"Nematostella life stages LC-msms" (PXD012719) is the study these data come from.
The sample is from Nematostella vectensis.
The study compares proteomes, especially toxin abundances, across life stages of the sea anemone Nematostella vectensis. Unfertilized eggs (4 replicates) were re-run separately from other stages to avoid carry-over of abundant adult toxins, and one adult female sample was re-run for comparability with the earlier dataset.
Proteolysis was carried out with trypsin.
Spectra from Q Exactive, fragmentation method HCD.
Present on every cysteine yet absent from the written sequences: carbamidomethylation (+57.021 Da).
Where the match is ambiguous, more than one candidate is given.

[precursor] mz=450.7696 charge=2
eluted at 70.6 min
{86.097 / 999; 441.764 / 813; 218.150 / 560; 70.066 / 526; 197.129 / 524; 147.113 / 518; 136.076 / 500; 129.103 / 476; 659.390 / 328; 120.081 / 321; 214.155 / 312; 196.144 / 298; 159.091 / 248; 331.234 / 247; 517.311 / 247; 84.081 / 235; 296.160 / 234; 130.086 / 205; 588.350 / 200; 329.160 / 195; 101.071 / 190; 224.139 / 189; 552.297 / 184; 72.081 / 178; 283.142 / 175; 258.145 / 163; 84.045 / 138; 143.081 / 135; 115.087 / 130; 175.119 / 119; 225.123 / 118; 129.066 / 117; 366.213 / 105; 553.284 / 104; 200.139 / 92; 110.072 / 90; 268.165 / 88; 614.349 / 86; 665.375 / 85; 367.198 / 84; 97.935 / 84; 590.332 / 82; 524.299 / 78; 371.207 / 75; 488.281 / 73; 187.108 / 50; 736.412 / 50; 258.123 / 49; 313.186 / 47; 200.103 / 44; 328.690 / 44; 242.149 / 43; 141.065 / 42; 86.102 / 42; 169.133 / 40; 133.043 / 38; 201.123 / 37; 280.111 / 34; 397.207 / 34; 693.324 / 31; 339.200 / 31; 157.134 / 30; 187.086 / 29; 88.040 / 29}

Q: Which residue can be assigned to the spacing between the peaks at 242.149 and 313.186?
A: The interval measures 71.037 and matches alanine (A), residue mass 71.037.

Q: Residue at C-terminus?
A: Lysine (K)

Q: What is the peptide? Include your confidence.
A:
- QLAAWIAK: 0.99

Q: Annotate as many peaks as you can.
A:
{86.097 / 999 [L/I immonium]; 441.764 / 813 [precursor-H2O²⁺]; 218.150 / 560 [y2]; 70.066 / 526 [n/a]; 197.129 / 524 [n/a]; 147.113 / 518 [y1]; 136.076 / 500 [n/a]; 129.103 / 476 [y1-H2O]; 659.390 / 328 [y6]; 120.081 / 321 [n/a]; 214.155 / 312 [a2]; 196.144 / 298 [n/a]; 159.091 / 248 [W immonium]; 331.234 / 247 [y3]; 517.311 / 247 [y4]; 84.081 / 235 [K-NH3 immonium]; 296.160 / 234 [b3-NH3]; 130.086 / 205 [y1-NH3]; 588.350 / 200 [y5]; 329.160 / 195 [internal-AAW]; 101.071 / 190 [a1]; 224.139 / 189 [b2-H2O]; 552.297 / 184 [b5-H2O]; 72.081 / 178 [n/a]; 283.142 / 175 [n/a]; 258.145 / 163 [n/a]; 84.045 / 138 [Q-NH3 immonium]; 143.081 / 135 [internal-AA]; 115.087 / 130 [internal-AA-CO]; 175.119 / 119 [n/a]; 225.123 / 118 [b2-NH3]; 129.066 / 117 [n/a]; 366.213 / 105 [b4-H2O]; 553.284 / 104 [n/a]; 200.139 / 92 [y2-H2O]; 110.072 / 90 [n/a]; 268.165 / 88 [n/a]; 614.349 / 86 [n/a]; 665.375 / 85 [b6-H2O]; 367.198 / 84 [b4-NH3]; 97.935 / 84 [n/a]; 590.332 / 82 [n/a]; 524.299 / 78 [n/a]; 371.207 / 75 [internal-AWI]; 488.281 / 73 [n/a]; 187.108 / 50 [n/a]; 736.412 / 50 [b7-H2O]; 258.123 / 49 [internal-AW]; 313.186 / 47 [b3]; 200.103 / 44 [n/a]; 328.690 / 44 [n/a]; 242.149 / 43 [b2]; 141.065 / 42 [n/a]; 86.102 / 42 [n/a]; 169.133 / 40 [n/a]; 133.043 / 38 [n/a]; 201.123 / 37 [y2-NH3]; 280.111 / 34 [n/a]; 397.207 / 34 [n/a]; 693.324 / 31 [n/a]; 339.200 / 31 [n/a]; 157.134 / 30 [n/a]; 187.086 / 29 [n/a]; 88.040 / 29 [n/a]}

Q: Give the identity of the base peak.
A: m/z 86.097: L/I immonium, the immonium ion of leucine or isoleucine.

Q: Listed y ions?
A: y1, y2, y3, y4, y5 and y6.